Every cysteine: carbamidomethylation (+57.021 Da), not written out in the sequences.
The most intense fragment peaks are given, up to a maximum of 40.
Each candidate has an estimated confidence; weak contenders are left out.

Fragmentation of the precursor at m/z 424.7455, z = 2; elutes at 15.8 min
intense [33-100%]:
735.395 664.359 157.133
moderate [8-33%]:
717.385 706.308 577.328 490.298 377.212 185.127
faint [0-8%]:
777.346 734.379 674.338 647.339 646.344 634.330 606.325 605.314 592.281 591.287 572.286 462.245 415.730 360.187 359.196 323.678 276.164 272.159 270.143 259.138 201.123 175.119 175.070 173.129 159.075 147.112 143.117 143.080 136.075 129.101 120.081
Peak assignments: 175.119 = y1, 276.164 = y2, 377.212 = y3, 490.298 = y4, 577.328 = y5, 664.359 = y6, 735.395 = y7, 185.127 = b2, 272.159 = b3, 359.196 = b4, 259.138 = y2-NH3, 360.187 = y3-NH3, 646.344 = y6-H2O, 647.339 = y6-NH3, 323.678 = y6-H2O^2+, 717.385 = y7-H2O, 157.133 = a2, 159.075 = int. AS, 173.129 = int. SL-CO, 175.070 = int. SS, 201.123 = int. SL
Best hit: IASSLTTR
Probability: 0.99
Calculated mass: 847.4763 Da
Share of listed intensity explained: 86%
Bond coverage: 7 of 7
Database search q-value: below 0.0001
Residues the ladder does not order: none

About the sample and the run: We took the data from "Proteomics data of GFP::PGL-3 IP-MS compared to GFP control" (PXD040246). The biological material was derived from Caenorhabditis elegans. Experimental condition: material: embryos; treatment: heat stress (26 °C); extract: GFP-Trap immunoprecipitation. Proteolytic enzyme: trypsin. Which instrument and fragmentation? Orbitrap Exploris 480 and HCD.